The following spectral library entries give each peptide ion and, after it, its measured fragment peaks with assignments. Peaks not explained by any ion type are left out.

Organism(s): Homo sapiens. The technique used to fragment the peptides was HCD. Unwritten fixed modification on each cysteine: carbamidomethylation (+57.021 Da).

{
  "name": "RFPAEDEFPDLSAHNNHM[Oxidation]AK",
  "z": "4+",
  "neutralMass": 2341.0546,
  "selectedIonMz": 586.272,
  "masses": [102.055,110.071,120.081,129.102,130.086,141.102,147.112,169.098,173.129,185.092,201.122,213.086,217.082,218.149,245.076,304.176,326.171,365.185,434.200,444.269,450.877,472.265,513.237,537.777,569.775,573.312,595.289,601.307,621.295,627.287,643.814,666.806,675.812,716.334,803.390,817.380,845.375,867.390,964.448,992.443],
  "heights": [174,90,999,154,35,35,80,30,41,36,69,127,44,39,70,61,36,37,32,29,128,119,48,50,62,17,36,106,16,89,149,18,316,237,28,64,416,40,51,65],
  "label": ["E immonium","H immonium","F immonium","y1-H2O","y1-NH3","int. PA-CO","y1","int. PA","int. LS-CO","int. PD-CO","int. LS","int. PD","int. ED-CO","y2","int. ED","b2","int. PDL","y3","y7²⁺","a4","y12³⁺","b4","y9²⁺","y10-CH4SO²⁺","y10²⁺","a5","y11-CH4SO²⁺","b5","int. PDLSAH","y11²⁺","y12-CH4SO²⁺","y12-H2O²⁺","y12²⁺","b6","y7-CH4SO","a7","b7","y7","a8","b8"]
}
ID confidence: secure, 99%